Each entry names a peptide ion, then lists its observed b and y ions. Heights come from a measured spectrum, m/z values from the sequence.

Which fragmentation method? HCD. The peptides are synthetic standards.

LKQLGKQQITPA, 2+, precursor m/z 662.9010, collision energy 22
187.108	100	y2
242.186	14	b2
288.155	27	y3
370.245	8	b3
462.785	1	b8^2
483.329	8	b4
519.327	8	b9^2
529.298	1	y5
540.350	2	b5
542.311	3	y10^2
569.851	86	b10^2
606.359	5	y11^2
618.377	8	b11^2
657.357	3	y6
668.445	4	b6
785.452	1	y7
796.504	2	b7
842.473	8	y8
924.562	3	b8
955.557	6	y9
1037.647	18	b9
1083.616	8	y10
1138.694	57	b10

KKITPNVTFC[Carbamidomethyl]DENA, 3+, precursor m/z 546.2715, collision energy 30
129.102	24	b2^2
204.098	35	y2
257.197	8	b2
333.140	1	y3
341.716	4	b6^2
370.281	13	b3
391.250	21	b7^2
441.774	42	b8^2
471.329	34	b4
515.308	30	b9^2
595.324	34	b10^2
608.198	2	y5
652.837	100	b11^2
682.425	16	b6
717.358	38	b12^2
774.380	11	b13^2
781.493	25	b7
882.541	17	b8
1029.609	14	b9
1189.640	2	b10
1304.667	2	b11

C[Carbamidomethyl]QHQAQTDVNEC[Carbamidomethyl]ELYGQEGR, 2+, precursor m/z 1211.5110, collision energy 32
175.119	4	y1
232.140	32	y2
289.096	13	b2
361.183	18	y3
426.155	98	b3
489.242	7	y4
546.263	66	y5
554.214	88	b4
625.251	62	b5
709.326	48	y6
736.288	6	b12^2
753.310	36	b6
822.410	33	y7
854.357	14	b7
951.453	7	y8
969.384	39	b8
1067.466	100	y18^2
1068.453	34	b9
1111.484	25	y9
1182.496	5	b10
1240.526	22	y10
1354.569	38	y11
1453.638	29	y12
1568.665	15	y13
1669.712	15	y14

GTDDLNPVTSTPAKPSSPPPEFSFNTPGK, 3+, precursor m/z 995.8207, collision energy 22
159.076	2	b2
274.103	1	b3
301.187	7	y3
389.130	6	b4
402.235	1	y4
502.214	17	b5
516.278	1	y5
562.275	1	y10^2
610.801	3	y11^2
616.257	34	b6
659.327	63	y12^2
663.346	1	y6
699.349	1	b14^2
702.843	4	y13^2
713.310	2	b7
750.378	2	y7
791.391	4	b16^2
794.886	17	y15^2
812.378	8	b8
834.907	4	b17^2
858.933	4	y16^2
883.434	3	b18^2
894.452	1	y17^2
897.446	2	y8
913.426	6	b9
931.960	1	b19^2
942.978	39	y18^2
993.502	18	y19^2
1000.458	4	b10
1037.018	19	y20^2
1045.008	1	b21^2
1087.542	22	y21^2
1101.506	8	b11
1118.542	1	b22^2
1123.542	4	y10
1137.076	5	y22^2
1185.602	100	y23^2
1220.595	9	y11
1242.624	26	y24^2
1269.596	2	b13
1292.614	1	b25^2
1299.166	3	y25^2
1317.647	9	y12
1343.138	2	b26^2
1356.679	1	y26^2
1397.691	3	b14
1404.679	1	y13
1414.193	2	y27^2
1581.776	1	b16
1588.764	6	y15
1668.807	8	b17

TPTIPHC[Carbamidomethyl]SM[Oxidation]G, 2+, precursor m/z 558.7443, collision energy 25
199.108	22	b2
223.075	7	y2
300.155	11	b3
310.107	6	y3
352.628	2	y6^2
409.170	1	y7^2
413.239	18	b4
447.711	4	b8^2
459.694	9	y8^2
470.137	9	y4
508.220	68	y9^2
510.292	1	b5
521.228	15	b9^2
607.196	5	y5
647.351	4	b6
704.249	100	y6
807.382	3	b7
817.333	12	y7
894.414	4	b8
918.381	30	y8
1015.434	4	y9